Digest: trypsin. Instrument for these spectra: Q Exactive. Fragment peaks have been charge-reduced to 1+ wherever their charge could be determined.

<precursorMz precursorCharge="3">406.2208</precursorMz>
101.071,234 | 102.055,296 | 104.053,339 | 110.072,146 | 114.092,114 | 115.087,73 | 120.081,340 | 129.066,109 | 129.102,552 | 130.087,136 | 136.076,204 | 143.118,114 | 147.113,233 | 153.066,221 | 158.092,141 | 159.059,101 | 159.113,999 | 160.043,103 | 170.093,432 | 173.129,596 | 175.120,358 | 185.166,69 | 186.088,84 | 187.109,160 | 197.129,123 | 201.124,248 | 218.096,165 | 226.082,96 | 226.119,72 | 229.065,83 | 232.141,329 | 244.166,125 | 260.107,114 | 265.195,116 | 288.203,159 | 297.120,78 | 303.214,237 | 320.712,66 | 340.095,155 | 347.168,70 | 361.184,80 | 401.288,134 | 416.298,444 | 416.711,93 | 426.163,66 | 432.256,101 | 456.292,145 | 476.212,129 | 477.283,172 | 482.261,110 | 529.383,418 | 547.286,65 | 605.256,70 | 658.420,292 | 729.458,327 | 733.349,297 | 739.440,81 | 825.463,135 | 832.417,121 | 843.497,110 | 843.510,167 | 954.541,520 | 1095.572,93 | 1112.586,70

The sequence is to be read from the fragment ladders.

The precursor, m/z 406.2208 with charge state 3+, has neutral mass 1215.641 Da.

Start at 19.018 (water plus a proton) and follow the y series from the C-terminus:
y1 147.113: +128.095 = K
y2 303.214: +156.101 = R
y3 416.298: +113.084 = L/I
y4 529.383: +113.085 = L/I
y5 658.420: +129.037 = E
y6 729.458: +71.038 = A
y7 843.510: +114.052 = N
From the last y ion to the intact peptide (MH+): 373.14 = a gap (residues unknown)

Combined: (373.14 Da)NAELLRK. These steps give only the mass of each gap. L stands for leucine or isoleucine, which have the same mass.

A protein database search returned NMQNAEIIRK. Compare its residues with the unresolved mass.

NMQ accounts for the 373.14 gap (calc. 373.142).
Its calculated mass is 1215.639 Da, and the precursor gives 1215.641.

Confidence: near certain
Fragment matches:
  101.071 immonium Q
  102.055 immonium E
  104.053 immonium M
  129.102 y1-H2O
  130.087 y1-NH3
  147.113 y1
  218.096 a2
  229.065 b2-NH3
  265.195 y4++
  303.214 y2
  320.712 y5-H2O++
  416.298 y3
  477.283 y8-H2O++
  529.383 y4
  658.420 y5
  729.458 y6
  843.510 y7
  954.541 y8-NH3